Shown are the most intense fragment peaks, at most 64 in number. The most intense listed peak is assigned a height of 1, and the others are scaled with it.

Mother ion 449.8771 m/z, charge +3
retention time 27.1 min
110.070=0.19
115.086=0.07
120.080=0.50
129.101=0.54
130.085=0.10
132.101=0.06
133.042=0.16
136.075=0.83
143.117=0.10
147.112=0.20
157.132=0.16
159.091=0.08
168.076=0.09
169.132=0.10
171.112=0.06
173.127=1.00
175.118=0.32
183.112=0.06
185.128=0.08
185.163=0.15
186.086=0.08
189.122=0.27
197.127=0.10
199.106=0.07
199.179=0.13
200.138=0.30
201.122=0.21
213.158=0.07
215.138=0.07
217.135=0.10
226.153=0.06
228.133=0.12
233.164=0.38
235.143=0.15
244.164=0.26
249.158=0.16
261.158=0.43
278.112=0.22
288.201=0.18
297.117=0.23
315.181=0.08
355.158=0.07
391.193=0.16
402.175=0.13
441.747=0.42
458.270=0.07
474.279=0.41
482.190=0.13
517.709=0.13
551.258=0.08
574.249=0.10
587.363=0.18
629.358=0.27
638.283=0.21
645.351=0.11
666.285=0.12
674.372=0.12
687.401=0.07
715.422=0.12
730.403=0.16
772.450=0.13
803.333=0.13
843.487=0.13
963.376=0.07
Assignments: 110.070 -> immonium H, 120.080 -> immonium F, 129.101 -> y1-H2O, 130.085 -> y1-NH3, 133.042 -> immonium C(cam), 147.112 -> y1, 173.127 -> a2, 183.112 -> b2-H2O, 201.122 -> b2, 226.153 -> y2-H2O, 244.164 -> y2, 402.175 -> y6^2+, 482.190 -> y7^2+, 517.709 -> y8^2+, 551.258 -> y4, 574.249 -> y9^2+, 666.285 -> y5, 963.376 -> y7
Peptide call: SLLAC(cam)HDFC(cam)PK
Assignment confidence: 0.99
Elemental formula: C58H90N16O17S2
Calculated monoisotopic mass: 1346.6111 Da
Intensity explained: 33%
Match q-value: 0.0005
Precursor neutral mass: 1346.609 Da
Cleavage: one end was not made by the enzyme
Stretches of unproven order: S1-L2, F8-C9

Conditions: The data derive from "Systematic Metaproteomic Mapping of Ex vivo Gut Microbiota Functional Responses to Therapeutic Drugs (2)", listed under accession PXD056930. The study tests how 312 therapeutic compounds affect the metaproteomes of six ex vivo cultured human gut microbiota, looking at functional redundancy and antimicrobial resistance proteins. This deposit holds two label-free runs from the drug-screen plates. Sample details: organism: human gut metagenome; material: feces (ex vivo cultured gut microbiota). The proteins were cleaved with trypsin. Spectra were recorded on Orbitrap Exploris 480 using HCD fragmentation.